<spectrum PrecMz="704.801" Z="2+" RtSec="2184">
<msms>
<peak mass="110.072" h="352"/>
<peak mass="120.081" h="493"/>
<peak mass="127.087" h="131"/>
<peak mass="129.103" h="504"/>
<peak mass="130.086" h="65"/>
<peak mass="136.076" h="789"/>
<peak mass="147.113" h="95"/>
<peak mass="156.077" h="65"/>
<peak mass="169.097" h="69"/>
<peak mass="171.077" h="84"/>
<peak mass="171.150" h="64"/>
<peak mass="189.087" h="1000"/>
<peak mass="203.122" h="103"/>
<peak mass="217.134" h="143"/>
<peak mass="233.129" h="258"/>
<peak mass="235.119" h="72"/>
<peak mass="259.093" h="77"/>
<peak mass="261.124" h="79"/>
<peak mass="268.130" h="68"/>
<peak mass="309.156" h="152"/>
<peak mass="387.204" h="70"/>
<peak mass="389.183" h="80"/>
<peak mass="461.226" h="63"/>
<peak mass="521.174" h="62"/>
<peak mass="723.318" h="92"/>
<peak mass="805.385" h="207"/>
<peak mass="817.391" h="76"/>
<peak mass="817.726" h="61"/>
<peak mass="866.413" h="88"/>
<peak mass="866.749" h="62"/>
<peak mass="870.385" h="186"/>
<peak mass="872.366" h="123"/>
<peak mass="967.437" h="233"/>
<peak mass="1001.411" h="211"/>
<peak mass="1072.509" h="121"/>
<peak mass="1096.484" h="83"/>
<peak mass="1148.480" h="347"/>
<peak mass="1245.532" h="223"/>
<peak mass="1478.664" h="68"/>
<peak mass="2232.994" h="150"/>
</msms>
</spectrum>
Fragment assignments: 872.366: y7; 1001.411: y8 +E; 1148.480: y9 +F; 1245.532: y10 +P; 261.124: b2 +YP; 233.129: a2; 110.072: H immonium; 120.081: F immonium; 136.076: Y immonium
Match: YPFEARNHDEM (90%)
Formula: C61H85N17O20S
Calculated monoisotopic mass: 1407.5877 Da
Intensity explained: 40%
Measured neutral mass: 1407.587 Da
Residues the ladder does not order: A5-M11

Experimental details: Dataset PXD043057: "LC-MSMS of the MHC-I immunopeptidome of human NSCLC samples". Taxon: Homo sapiens. The sample: material: lung tumor tissue; clinical group: non-small cell lung carcinoma; extract: MHC class I immunoprecipitation (W6/32), eluted peptides. The analysis was done without digesting the sample with a protease. MS instrument: orbitrap.